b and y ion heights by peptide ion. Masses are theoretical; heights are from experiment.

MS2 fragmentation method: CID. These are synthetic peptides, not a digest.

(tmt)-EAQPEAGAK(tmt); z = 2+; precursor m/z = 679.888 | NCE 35
<peaks>
[359.213,19] <b1>
[376.276,14] <y1>
[401.237,2] <y6^2+>
[430.250,20] <b2>
[447.313,7] <y2>
[500.785,2] <y8^2+>
[504.334,11] <y3>
[558.308,87] <b3>
[575.371,26] <y4>
[655.361,5] <b4>
[704.414,3] <y5>
[784.404,15] <b5>
[801.467,100] <y6>
[855.441,7] <b6>
[912.462,12] <b7>
[929.525,10] <y7>
[983.500,7] <b8>
[1000.562,20] <y8>
</peaks>

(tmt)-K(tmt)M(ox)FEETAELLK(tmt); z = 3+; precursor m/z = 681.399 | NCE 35
<peaks>
[376.276,50] <y1>
[489.360,75] <y2>
[505.791,12] <b4^2+>
[570.312,25] <b5^2+>
[602.444,50] <y3>
[620.836,25] <b6^2+>
[656.355,38] <b7^2+>
[720.876,100] <b8^2+>
[731.486,50] <y4>
[777.418,88] <b9^2+>
[802.524,38] <y5>
[833.960,38] <b10^2+>
[903.571,25] <y6>
[1032.614,12] <y7>
</peaks>

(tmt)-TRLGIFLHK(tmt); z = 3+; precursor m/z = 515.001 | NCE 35
<peaks>
[244.163,2] <b2^2+>
[257.171,57] <y2^2+>
[313.713,11] <y3^2+>
[329.216,11] <b4^2+>
[376.276,100] <y1>
[385.758,15] <b5^2+>
[387.247,9] <y4^2+>
[459.292,66] <b6^2+>
[472.300,81] <y6^2+>
[487.319,4] <b2>
[528.842,2] <y7^2+>
[584.364,68] <b8^2+>
[606.893,6] <y8^2+>
[626.419,23] <y3>
[657.424,23] <b4>
[770.509,6] <b5>
[773.487,9] <y4>
[917.577,13] <b6>
[1030.661,17] <b7>
</peaks>

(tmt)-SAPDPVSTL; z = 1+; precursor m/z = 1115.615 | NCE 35
<peaks>
[317.202,2] <b1>
[388.239,8] <b2>
[516.303,4] <y5>
[600.319,100] <b4>
[728.383,8] <y7>
[796.440,18] <b6>
[799.420,6] <y8>
[883.472,5] <b7>
[984.520,8] <b8>
</peaks>

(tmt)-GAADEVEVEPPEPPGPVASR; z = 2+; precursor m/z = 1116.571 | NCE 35
<peaks>
[358.229,3] <b2>
[429.266,3] <b3>
[529.309,2] <y5>
[544.293,37] <b4>
[586.331,4] <y6>
[673.335,21] <b5>
[683.383,4] <y7>
[772.404,17] <b6>
[780.436,100] <y8>
[901.446,42] <b7>
[902.442,10] <y17^2+>
[909.479,3] <y9>
[1000.515,43] <b8>
[1006.532,5] <y10>
[1103.584,66] <y11>
[1129.557,81] <b9>
[1226.610,4] <b10>
[1232.627,18] <y12>
[1331.695,13] <y13>
[1452.706,43] <b12>
[1460.738,13] <y14>
[1559.806,7] <y15>
[1646.811,1] <b14>
[1688.849,17] <y16>
[1803.876,2] <y17>
[1874.913,2] <y18>
</peaks>

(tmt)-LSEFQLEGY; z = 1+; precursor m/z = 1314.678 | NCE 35
<peaks>
[430.286,3] <b2>
[559.329,17] <b3>
[706.397,19] <b4>
[834.456,62] <b5>
[947.540,50] <b6>
[1076.583,100] <b7>
[1133.604,33] <b8>
</peaks>

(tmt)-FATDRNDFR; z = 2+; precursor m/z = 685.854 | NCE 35
<peaks>
[322.187,70] <y2>
[377.239,2] <b1>
[448.276,1] <b2>
[525.264,4] <b7^2+>
[551.257,3] <y4>
[598.799,6] <b8^2+>
[664.350,44] <b4>
[707.358,10] <y5>
[934.494,1] <b6>
[1049.521,100] <b7>
[1196.590,3] <b8>
</peaks>

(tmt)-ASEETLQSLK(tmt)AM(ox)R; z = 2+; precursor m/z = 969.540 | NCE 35
<peaks>
[301.207,20] <b1>
[388.239,15] <b2>
[393.191,5] <y3>
[517.282,50] <b3>
[646.325,85] <b4>
[711.403,25] <y10^2+>
[747.372,35] <b5>
[750.449,20] <y4>
[773.448,25] <b10^2+>
[775.924,5] <y11^2+>
[808.967,35] <b11^2+>
[819.440,15] <y12^2+>
[860.456,100] <b6>
[863.533,20] <y5>
[882.484,35] <b12^2+>
[950.565,35] <y6>
[988.515,60] <b7>
[1075.547,25] <b8>
[1078.624,25] <y7>
[1188.631,10] <b9>
[1191.708,25] <y8>
[1292.756,35] <y9>
[1421.798,30] <y10>
[1545.889,25] <b10>
[1616.926,15] <b11>
[1637.873,20] <y12>
[1763.961,25] <b12>
</peaks>

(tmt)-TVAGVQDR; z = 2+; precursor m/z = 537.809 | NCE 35
<peaks>
[175.119,34] <y1>
[259.140,1] <y4^2+>
[287.651,4] <y5^2+>
[290.146,3] <y2>
[323.169,1] <y6^2+>
[331.218,18] <b1>
[418.204,3] <y3>
[430.286,19] <b2>
[501.323,22] <b3>
[517.273,11] <y4>
[558.345,26] <b4>
[574.294,15] <y5>
[645.331,24] <y6>
[657.413,42] <b5>
[744.400,31] <y7>
[785.472,24] <b6>
[900.499,100] <b7>
</peaks>